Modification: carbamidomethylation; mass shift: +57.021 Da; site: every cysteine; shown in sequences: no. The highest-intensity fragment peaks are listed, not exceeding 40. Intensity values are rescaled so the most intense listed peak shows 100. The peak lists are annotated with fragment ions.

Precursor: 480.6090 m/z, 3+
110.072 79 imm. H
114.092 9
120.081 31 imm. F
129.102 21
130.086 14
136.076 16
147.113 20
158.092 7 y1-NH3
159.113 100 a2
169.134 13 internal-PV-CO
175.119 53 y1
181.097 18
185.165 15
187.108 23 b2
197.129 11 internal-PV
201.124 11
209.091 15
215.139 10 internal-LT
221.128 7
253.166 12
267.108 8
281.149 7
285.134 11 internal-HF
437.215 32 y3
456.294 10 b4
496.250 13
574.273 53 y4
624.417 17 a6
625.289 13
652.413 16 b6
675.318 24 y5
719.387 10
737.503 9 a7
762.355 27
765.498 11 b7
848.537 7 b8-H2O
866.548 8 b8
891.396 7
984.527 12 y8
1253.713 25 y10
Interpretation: SVLRPVLTHFDR - very strong, 99%
Theoretical neutral mass: 1438.8045 Da
Precursor error: +0.5 ppm
Matched intensity: 70%
Bonds covered: 7 of 11
Precursor neutral mass: 1438.805 Da

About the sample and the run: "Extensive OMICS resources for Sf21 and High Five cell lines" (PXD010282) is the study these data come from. The study covers Spodoptera frugiperda and Trichoplusia ni. Experimental condition: strain: Sf21; material: cells; extract: tryptic peptides, high pH reversed-phase prefractionated; method: MaxQuant Andromeda peak list, HCD FTMS. Proteins were proteolysed with trypsin. Fragment peaks have been charge-reduced to 1+ wherever their charge could be determined.